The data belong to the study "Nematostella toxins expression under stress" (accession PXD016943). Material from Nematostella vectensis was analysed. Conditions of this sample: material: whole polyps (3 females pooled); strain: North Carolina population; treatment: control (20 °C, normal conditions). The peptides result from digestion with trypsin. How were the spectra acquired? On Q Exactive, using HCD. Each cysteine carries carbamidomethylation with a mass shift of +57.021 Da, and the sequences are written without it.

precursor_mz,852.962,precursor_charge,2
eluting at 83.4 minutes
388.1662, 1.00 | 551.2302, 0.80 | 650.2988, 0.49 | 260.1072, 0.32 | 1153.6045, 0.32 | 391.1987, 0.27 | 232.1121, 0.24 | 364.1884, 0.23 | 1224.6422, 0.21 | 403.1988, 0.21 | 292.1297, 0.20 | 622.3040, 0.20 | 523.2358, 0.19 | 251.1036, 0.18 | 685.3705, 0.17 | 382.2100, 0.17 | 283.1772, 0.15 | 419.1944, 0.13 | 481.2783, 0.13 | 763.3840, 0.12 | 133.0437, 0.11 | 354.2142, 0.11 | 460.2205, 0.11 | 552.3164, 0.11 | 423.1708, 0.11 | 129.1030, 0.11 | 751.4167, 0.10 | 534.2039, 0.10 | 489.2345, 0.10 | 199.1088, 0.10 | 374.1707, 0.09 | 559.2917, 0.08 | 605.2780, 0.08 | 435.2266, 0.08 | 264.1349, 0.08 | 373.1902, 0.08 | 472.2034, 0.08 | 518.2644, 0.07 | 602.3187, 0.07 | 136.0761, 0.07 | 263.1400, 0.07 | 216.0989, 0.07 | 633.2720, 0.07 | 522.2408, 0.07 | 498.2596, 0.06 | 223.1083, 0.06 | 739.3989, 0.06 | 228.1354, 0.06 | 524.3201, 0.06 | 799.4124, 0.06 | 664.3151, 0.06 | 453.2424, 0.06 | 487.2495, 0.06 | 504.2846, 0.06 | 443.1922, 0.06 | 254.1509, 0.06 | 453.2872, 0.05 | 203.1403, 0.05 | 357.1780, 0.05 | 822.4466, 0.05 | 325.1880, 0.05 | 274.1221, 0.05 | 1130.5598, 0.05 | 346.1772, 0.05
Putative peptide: VAGPGVAPTGVNPGKPTW
Confidence: very likely, 90%
Molecular formula: C78H121N21O22; Monoisotopic mass: 1703.8995 Da; Intensity explained: 20%; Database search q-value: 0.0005; Peptide ends: one end was not made by the enzyme
Peak annotations:
388.1662, 1.00 (none) | 551.2302, 0.80 (none) | 650.2988, 0.49 (none) | 260.1072, 0.32 (none) | 1153.6045, 0.32 (y11) | 391.1987, 0.27 (none) | 232.1121, 0.24 (none) | 364.1884, 0.23 (none) | 1224.6422, 0.21 (y12) | 403.1988, 0.21 (y3) | 292.1297, 0.20 (none) | 622.3040, 0.20 (none) | 523.2358, 0.19 (none) | 251.1036, 0.18 (none) | 685.3705, 0.17 (y6) | 382.2100, 0.17 (b5) | 283.1772, 0.15 (none) | 419.1944, 0.13 (none) | 481.2783, 0.13 (b6) | 763.3840, 0.12 (none) | 133.0437, 0.11 (none) | 354.2142, 0.11 (a5) | 460.2205, 0.11 (none) | 552.3164, 0.11 (b7) | 423.1708, 0.11 (none) | 129.1030, 0.11 (none) | 751.4167, 0.10 (none) | 534.2039, 0.10 (none) | 489.2345, 0.10 (none) | 199.1088, 0.10 (none) | 374.1707, 0.09 (none) | 559.2917, 0.08 (none) | 605.2780, 0.08 (none) | 435.2266, 0.08 (none) | 264.1349, 0.08 (none) | 373.1902, 0.08 (none) | 472.2034, 0.08 (none) | 518.2644, 0.07 (none) | 602.3187, 0.07 (none) | 136.0761, 0.07 (none) | 263.1400, 0.07 (none) | 216.0989, 0.07 (none) | 633.2720, 0.07 (none) | 522.2408, 0.07 (none) | 498.2596, 0.06 (none) | 223.1083, 0.06 (none) | 739.3989, 0.06 (y15^2) | 228.1354, 0.06 (b3) | 524.3201, 0.06 (a7) | 799.4124, 0.06 (y7) | 664.3151, 0.06 (none) | 453.2424, 0.06 (none) | 487.2495, 0.06 (none) | 504.2846, 0.06 (none) | 443.1922, 0.06 (none) | 254.1509, 0.06 (none) | 453.2872, 0.05 (a6) | 203.1403, 0.05 (none) | 357.1780, 0.05 (none) | 822.4466, 0.05 (none) | 325.1880, 0.05 (b4) | 274.1221, 0.05 (none) | 1130.5598, 0.05 (none) | 346.1772, 0.05 (none)